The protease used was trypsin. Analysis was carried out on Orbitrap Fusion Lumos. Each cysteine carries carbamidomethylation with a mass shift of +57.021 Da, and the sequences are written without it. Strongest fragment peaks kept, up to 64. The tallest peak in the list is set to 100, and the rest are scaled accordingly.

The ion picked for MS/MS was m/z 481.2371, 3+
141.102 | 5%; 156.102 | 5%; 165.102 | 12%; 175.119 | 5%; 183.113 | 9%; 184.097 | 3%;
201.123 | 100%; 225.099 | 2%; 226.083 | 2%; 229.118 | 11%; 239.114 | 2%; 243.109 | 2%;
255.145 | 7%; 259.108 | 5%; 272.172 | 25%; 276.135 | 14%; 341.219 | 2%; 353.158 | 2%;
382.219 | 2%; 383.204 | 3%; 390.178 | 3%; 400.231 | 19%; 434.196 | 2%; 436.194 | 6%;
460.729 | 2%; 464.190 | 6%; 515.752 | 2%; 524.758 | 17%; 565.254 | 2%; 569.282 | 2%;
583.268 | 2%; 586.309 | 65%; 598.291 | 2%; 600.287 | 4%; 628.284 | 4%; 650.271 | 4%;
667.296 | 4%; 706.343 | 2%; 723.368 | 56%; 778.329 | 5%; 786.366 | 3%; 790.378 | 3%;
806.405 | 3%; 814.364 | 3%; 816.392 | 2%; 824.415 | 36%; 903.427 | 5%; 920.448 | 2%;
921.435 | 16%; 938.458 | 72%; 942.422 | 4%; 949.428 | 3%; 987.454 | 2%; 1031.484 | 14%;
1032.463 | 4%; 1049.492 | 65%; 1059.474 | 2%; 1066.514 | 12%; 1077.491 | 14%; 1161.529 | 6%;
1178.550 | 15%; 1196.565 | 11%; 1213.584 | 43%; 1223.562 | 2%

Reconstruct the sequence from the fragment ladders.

Given a precursor m/z of 481.2371 and a charge of 3+, the neutral mass equals 1440.689 Da.

y ladder from the C-terminus, baseline water + proton = 19.018:
y1 175.119: +156.101 = R
y2 272.172: +97.053 = P
y3 400.231: +128.059 = Q
y4 586.309: +186.078 = W
y5 723.368: +137.059 = H
y6 824.415: +101.047 = T
y7 938.458: +114.043 = N
y8 1066.514: +128.056 = Q
y9 1213.584: +147.070 = F
MH+ minus the last y ion: 228.11 = possibly D + L/I, or E + V, or M + P

The steps fix [228.11]FQNTHWQPR, where a mass stands for residues that they leave open.

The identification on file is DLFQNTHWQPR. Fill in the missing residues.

- DL: calculated 228.111, observed 228.11
Calculated mass 1440.690 Da; observed 1440.689 Da.

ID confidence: almost certain, 99%
Ions assigned:
175.119: y1+
272.172: y2+
400.231: y3+
586.309: y4+
723.368: y5+
824.415: y6+
938.458: y7+
1066.514: y8+
1213.584: y9+
229.118: b2+
255.145: y2-NH3+
382.219: y3-H2O+
383.204: y3-NH3+
569.282: y4-NH3+
706.343: y5-NH3+
806.405: y6-H2O+
920.448: y7-H2O+
921.435: y7-NH3+
460.729: y7-H2O++
1049.492: y8-NH3+
524.758: y8-H2O++
1196.565: y9-NH3+
598.291: y9-H2O++
201.123: a2+
239.114: TH internal
243.109: QN internal
276.135: FQ internal
353.158: NTH internal
390.178: FQN internal